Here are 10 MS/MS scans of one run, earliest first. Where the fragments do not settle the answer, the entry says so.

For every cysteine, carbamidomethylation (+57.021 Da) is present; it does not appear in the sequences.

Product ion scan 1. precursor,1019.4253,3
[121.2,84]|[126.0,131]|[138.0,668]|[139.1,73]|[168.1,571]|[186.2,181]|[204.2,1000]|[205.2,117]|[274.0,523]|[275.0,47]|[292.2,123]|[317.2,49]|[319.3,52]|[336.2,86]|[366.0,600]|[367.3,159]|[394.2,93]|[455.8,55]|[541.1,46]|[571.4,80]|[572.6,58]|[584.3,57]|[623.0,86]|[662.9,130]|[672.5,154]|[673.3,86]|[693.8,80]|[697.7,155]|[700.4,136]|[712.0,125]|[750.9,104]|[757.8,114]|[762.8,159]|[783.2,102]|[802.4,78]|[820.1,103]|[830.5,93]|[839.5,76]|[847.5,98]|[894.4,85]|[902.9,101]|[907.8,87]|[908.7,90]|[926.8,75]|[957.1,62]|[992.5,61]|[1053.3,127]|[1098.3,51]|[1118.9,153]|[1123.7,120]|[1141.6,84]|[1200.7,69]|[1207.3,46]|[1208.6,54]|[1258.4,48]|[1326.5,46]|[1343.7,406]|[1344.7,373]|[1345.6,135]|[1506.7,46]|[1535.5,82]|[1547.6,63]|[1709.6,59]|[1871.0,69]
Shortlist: unidentified

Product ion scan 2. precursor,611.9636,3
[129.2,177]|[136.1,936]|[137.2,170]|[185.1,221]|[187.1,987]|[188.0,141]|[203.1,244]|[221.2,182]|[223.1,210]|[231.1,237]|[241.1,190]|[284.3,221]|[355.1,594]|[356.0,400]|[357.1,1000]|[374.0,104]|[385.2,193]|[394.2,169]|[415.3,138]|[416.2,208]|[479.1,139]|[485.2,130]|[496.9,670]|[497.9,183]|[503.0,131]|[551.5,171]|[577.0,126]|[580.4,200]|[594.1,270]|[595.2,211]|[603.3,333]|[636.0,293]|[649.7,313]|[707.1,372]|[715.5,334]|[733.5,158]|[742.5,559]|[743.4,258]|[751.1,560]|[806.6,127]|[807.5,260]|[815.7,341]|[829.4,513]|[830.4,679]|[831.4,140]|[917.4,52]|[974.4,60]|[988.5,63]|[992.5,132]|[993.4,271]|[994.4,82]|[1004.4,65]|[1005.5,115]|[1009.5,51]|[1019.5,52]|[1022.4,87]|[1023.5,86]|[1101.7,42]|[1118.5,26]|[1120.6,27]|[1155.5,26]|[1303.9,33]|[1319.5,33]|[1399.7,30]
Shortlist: no confident match

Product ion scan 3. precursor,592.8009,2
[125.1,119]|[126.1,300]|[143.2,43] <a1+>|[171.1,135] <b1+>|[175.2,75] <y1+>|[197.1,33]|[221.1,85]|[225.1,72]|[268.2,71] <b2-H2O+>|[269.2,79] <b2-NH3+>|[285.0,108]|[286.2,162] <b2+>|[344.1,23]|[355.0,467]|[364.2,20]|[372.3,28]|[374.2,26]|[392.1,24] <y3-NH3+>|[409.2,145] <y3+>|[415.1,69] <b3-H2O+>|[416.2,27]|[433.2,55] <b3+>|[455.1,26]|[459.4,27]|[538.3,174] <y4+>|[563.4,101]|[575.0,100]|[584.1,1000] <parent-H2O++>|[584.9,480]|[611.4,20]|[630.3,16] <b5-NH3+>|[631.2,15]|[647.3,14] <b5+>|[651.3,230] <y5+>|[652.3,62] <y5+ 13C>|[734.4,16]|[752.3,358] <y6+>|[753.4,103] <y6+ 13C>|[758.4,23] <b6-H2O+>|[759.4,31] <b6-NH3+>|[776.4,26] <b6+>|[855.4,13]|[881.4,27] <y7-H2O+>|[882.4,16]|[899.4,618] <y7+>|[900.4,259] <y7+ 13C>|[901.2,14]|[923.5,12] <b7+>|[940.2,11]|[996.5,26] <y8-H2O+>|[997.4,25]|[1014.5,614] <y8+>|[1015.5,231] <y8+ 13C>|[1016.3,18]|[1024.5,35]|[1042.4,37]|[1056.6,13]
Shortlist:
- [Acetyl]-KDFTLEFSR (high, 90%)

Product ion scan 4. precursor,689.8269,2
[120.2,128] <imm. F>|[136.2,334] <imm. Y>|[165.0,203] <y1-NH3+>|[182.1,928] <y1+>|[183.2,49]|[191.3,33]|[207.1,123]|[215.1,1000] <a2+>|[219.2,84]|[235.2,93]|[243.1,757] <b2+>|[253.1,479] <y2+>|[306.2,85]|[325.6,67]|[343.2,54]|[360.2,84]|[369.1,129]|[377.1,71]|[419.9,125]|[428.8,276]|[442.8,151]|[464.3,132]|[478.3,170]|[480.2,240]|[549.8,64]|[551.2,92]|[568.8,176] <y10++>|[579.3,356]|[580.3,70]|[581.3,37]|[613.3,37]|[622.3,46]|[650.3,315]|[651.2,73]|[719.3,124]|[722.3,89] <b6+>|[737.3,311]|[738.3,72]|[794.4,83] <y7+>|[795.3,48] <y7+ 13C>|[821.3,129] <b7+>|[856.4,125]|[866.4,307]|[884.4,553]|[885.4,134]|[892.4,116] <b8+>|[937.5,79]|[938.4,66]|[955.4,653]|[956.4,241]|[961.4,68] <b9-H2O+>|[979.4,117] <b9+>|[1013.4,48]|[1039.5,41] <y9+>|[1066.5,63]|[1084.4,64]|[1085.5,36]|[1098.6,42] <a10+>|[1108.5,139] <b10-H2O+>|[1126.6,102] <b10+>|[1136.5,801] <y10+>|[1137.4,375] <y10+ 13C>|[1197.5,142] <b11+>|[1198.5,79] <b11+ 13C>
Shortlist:
- IEPNMHVASFAY (very high, 99%)

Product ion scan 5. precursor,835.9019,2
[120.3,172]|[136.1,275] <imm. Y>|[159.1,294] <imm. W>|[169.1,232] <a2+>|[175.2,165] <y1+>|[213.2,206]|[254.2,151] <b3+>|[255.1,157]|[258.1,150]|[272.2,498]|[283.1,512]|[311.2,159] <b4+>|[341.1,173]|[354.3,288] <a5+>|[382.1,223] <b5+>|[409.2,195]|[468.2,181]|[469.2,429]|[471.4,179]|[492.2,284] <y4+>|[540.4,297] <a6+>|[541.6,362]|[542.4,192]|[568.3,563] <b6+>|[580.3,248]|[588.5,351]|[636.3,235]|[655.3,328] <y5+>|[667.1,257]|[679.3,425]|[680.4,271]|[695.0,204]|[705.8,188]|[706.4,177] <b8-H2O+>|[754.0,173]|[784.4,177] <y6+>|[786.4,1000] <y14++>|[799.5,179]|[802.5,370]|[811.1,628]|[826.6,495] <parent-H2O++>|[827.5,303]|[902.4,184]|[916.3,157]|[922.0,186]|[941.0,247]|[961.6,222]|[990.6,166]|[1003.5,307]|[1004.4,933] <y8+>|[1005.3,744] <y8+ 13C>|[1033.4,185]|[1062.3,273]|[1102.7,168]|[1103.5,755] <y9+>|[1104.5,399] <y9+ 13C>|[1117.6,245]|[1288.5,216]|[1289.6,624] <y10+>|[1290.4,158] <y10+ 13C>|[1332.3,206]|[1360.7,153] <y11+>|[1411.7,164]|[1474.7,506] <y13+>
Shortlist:
- VPGGAWVGYQ[Deamidated]YPGYR (very high, 99%)

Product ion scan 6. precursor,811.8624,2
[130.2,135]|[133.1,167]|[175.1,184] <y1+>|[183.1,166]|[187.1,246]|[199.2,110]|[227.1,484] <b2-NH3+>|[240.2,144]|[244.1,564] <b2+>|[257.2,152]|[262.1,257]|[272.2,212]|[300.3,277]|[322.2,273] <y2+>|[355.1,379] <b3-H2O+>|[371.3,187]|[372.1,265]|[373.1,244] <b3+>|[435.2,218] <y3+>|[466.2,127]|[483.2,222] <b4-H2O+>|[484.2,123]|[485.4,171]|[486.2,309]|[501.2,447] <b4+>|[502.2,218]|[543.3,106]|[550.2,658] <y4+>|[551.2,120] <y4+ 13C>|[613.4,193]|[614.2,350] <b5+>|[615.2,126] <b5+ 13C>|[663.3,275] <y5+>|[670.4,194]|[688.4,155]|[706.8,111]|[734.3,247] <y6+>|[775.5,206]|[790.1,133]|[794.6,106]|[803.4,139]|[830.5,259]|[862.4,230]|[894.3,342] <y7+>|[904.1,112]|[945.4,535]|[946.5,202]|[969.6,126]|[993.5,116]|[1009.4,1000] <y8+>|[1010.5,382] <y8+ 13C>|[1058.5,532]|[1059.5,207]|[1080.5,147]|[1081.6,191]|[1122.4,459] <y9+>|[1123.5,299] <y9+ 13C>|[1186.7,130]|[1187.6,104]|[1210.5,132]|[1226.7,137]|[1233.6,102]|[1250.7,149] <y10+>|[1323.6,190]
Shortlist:
- NEQ[Deamidated]QLDCALDLM[Oxidation]R (high, 85%)
- NEQQ[Deamidated]LDCALDLM[Oxidation]R (very low, 5%)

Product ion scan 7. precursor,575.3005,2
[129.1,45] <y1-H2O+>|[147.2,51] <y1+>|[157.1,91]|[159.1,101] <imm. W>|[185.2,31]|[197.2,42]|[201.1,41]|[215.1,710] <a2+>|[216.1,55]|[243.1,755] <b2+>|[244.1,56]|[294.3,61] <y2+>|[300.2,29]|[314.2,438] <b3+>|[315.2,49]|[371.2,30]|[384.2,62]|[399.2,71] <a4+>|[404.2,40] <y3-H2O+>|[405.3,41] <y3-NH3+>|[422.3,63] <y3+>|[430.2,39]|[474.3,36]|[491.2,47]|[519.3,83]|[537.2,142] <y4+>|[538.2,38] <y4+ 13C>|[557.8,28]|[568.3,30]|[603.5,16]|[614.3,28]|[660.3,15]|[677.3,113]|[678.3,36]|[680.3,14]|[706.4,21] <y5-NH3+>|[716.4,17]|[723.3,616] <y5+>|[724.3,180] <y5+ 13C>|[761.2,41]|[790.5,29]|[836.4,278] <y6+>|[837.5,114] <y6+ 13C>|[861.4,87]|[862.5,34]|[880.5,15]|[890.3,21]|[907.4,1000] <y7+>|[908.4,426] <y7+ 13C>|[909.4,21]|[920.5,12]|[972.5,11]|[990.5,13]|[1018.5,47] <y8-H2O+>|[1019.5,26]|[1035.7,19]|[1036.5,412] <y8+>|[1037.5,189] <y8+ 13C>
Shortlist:
- IEAIWS[Formyl]QFK (high, 90%)

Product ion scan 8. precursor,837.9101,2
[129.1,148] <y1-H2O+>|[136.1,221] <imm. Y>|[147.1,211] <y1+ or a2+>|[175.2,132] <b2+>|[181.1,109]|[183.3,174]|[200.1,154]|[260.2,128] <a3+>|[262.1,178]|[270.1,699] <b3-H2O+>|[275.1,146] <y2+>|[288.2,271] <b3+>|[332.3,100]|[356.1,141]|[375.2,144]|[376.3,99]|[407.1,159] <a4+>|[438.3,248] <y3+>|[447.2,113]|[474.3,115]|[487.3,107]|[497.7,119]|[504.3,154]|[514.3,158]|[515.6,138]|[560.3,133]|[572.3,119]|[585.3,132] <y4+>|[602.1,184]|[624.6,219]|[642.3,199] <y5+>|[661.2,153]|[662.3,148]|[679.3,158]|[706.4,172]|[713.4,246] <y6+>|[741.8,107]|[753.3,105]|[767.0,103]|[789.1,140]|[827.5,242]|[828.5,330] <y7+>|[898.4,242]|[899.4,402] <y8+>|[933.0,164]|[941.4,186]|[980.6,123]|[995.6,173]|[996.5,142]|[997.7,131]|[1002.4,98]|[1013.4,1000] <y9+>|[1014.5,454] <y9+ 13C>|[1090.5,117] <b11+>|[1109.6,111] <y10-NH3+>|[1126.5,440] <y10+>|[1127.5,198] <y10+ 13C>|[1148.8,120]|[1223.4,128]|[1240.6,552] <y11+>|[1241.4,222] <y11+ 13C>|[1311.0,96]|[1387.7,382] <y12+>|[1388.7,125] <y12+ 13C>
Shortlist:
- SSIFNLNAN[Deamidated]AGFYQK (moderate, 80%)
- SSIFNLN[Deamidated]ANAGFYQK (very low, 15%)

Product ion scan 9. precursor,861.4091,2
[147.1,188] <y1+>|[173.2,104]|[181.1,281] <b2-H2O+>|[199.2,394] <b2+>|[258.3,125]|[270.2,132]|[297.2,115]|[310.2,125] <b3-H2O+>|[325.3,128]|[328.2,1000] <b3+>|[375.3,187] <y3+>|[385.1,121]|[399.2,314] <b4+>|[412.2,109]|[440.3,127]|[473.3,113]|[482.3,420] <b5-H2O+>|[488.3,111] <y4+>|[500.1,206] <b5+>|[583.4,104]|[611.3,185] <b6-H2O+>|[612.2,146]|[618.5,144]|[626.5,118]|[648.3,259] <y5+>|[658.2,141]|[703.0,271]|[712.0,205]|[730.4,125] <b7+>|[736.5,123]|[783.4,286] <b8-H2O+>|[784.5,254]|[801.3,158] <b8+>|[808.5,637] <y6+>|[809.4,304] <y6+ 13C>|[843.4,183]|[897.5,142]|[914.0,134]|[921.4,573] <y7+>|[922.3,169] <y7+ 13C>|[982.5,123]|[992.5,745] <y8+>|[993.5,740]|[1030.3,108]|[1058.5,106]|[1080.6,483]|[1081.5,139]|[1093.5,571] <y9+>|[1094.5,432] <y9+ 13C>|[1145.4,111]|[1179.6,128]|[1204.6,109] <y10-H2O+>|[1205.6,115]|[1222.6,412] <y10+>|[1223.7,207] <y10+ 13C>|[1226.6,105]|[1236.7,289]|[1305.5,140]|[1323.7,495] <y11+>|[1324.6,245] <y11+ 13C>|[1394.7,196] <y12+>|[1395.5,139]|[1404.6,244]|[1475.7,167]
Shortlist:
- [Acetyl]-VGEATETALCCLVEK (low, 40%)

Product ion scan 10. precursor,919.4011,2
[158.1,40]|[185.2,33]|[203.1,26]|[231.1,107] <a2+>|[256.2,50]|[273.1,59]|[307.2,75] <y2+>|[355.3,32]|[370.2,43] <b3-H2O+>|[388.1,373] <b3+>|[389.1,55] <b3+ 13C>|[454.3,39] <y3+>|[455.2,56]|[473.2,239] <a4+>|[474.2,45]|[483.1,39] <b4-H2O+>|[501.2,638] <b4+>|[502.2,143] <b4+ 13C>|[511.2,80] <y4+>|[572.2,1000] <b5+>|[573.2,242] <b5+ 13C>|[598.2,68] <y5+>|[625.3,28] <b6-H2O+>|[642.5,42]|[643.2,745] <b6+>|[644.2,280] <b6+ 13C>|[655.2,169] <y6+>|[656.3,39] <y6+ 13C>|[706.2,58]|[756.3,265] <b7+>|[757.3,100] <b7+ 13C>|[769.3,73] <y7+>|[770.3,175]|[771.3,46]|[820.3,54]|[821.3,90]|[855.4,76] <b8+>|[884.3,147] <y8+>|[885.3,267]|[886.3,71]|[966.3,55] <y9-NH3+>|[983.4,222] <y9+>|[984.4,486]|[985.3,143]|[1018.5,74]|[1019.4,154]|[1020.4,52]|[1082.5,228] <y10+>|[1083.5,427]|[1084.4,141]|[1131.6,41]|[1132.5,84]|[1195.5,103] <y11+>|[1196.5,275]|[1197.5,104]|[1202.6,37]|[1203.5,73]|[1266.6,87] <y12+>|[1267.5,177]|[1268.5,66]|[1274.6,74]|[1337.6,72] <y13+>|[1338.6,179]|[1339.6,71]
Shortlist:
- [Formyl]-DDEIAALVVDNGSGM[Oxidation]CK (high, 90%)

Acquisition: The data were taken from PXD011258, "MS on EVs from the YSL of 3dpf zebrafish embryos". The sample comes from Danio rerio. The study characterises extracellular vesicles (exosomes) in zebrafish using CD63-pHluorin as a marker. EVs from cultured zebrafish fibroblasts were profiled first. Then EVs from dissociated 3 dpf embryos expressing CD63-pHluorin in the yolk syncytial layer were enriched by GFP-trap and compared with a background pull-down from non-expressing control embryos. Sample details: material: extracellular vesicles. The peptides come from proteins digested with trypsin. The spectra come from LTQ Orbitrap, and fragmentation was by HCD. Fragments were measured at unit resolution, so match them within 0.5 m/z.